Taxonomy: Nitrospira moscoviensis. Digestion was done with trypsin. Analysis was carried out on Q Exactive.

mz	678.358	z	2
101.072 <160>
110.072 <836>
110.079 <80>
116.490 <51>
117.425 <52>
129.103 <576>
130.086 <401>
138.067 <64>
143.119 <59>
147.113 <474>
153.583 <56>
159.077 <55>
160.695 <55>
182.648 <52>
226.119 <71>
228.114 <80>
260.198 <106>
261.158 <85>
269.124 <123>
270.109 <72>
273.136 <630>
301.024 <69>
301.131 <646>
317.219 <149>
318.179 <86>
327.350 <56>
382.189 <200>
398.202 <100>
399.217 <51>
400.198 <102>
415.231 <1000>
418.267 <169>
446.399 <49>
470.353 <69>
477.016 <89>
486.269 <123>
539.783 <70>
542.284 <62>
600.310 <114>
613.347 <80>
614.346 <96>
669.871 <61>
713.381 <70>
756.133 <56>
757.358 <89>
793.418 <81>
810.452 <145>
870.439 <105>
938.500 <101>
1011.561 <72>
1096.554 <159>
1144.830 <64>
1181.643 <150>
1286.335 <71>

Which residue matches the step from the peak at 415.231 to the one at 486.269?
That is a gap of 71.038, so it matches alanine (A) (residue mass 71.037).

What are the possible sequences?
HYVTAANLAPGNK - 99%

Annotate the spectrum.
110.07 (H immonium), 129.10 (y1-18), 130.09 (y1-17), 147.11 (y1), 226.12 (internal-APG), 261.16 (y2), 269.12 (internal-PGN), 273.14 (a2), 301.13 (b2), 318.18 (y3), 382.19 (b3-18), 398.20 (y4-17), 400.20 (b3), 415.23 (y4), 486.27 (y5), 713.38 (y7), 757.36 (b7), 870.44 (b8), 938.50 (y10-18)